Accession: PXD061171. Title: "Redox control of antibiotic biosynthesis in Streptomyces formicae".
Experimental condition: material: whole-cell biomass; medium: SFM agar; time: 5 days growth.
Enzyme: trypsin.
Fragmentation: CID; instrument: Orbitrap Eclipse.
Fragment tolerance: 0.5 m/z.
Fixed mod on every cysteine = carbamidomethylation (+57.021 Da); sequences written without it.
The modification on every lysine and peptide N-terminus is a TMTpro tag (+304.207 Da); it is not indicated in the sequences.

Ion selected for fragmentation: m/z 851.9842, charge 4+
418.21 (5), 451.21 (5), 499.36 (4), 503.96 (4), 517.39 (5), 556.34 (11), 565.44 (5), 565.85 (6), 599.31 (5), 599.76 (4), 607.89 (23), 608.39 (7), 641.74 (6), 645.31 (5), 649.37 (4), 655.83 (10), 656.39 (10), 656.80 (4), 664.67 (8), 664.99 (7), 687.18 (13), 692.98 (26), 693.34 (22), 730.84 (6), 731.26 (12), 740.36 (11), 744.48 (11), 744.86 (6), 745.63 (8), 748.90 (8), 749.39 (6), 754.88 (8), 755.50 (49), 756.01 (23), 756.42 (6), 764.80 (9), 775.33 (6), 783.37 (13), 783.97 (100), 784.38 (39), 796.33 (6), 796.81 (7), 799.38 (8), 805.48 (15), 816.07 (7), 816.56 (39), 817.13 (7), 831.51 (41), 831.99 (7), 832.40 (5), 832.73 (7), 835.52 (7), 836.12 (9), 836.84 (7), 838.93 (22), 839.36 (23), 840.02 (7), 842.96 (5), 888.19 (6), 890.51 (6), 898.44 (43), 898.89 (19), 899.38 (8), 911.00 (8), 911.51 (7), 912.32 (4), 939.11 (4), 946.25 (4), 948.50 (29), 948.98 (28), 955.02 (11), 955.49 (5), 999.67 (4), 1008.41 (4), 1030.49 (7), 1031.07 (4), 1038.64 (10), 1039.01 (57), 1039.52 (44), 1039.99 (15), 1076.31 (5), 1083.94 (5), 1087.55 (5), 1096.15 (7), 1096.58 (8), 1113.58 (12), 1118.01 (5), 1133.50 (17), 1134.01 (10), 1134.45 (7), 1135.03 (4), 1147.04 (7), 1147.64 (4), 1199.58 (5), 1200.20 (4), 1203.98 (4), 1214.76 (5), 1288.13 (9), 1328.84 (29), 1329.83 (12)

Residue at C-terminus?
Lysine, i.e. K.

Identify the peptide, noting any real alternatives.
LVQVSPANTNPALTQGPDWNGGKK
P(correct): 99%

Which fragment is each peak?
b1 418.21; y1 451.21; b2 517.39; y5++ 556.34; b3 645.31; y14+++ 693.34; y15+++ 731.26; b4 744.48; b12++ 748.90; y8++ 755.50; y16+++ 764.80; y9++ 783.97; b13++ 805.48; b5 831.51; y11++ 898.44; b15-H2O++ 911.00; b16++ 948.50; y12++ 955.02; b7 999.67; y14++ 1039.01; y15++ 1096.15; b8 1113.58; b9 1214.76; y19++ 1288.13; b10 1328.84; b10 13C 1329.83

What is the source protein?
Branched-chain amino acid ABC transporter, amino acid-binding protein (KY5_1964, A0A291Q5U5), residues 133 to 156.

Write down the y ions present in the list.
y1, y5, y8, y9, y11, y12, y14, y15, y16 and y19.

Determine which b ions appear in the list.
b1, b2, b3, b4, b5, b7, b8, b9, b10, b12, b13 and b16.

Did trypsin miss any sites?
It contains 1, located after K23.